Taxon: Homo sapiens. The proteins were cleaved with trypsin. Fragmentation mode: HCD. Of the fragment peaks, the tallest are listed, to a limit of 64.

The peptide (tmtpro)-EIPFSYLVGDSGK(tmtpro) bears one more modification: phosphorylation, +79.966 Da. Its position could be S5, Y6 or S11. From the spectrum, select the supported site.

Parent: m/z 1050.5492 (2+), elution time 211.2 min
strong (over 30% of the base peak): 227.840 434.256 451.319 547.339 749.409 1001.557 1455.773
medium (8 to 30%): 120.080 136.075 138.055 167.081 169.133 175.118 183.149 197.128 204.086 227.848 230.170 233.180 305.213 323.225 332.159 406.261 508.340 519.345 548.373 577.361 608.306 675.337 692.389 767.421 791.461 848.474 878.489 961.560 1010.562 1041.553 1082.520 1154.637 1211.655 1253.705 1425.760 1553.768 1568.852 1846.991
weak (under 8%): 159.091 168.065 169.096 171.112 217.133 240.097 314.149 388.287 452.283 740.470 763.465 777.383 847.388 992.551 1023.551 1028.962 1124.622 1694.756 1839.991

Judged by b(7) at 1154.637, b(8) at 1253.705 and b(10) at 1425.760, the fit is to S11 and not to Y6. The modification must be on S11, not on S5, to fit b(7) at 1154.637, b(8) at 1253.705 and b(10) at 1425.760. Assigned site S11: (tmtpro)-EIPFSYLVGDS(ph)GK(tmtpro).

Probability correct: 0.99
Fragment assignments:
- imm. F, 120.080
- imm. Y, 136.075
- whole tag, 305.213
- int. PFS-H2O, 314.149
- int. PFS, 332.159
- a(1), 406.261
- b(1), 434.256
- y(1), 451.319
- y(2), 508.340
- a(2), 519.345
- b(2), 547.339
- y(3)-H3PO4, 577.361
- int. PFSYL, 608.306
- y(3), 675.337
- y(4)-H3PO4, 692.389
- y(5)-H3PO4, 749.409
- a(4), 763.465
- y(11)²⁺, 777.383
- b(4), 791.461
- y(5), 847.388
- y(6)-H3PO4, 848.474
- b(5), 878.489
- y(7)-H3PO4, 961.560
- precursor-H3PO4²⁺, 1001.557
- b(6)-H2O, 1023.551
- b(6), 1041.553
- y(8)-H3PO4, 1124.622
- b(7), 1154.637
- y(9)-H3PO4, 1211.655
- b(8), 1253.705
- b(10), 1425.760
- y(11)-H3PO4, 1455.773
- y(12)-H3PO4, 1568.852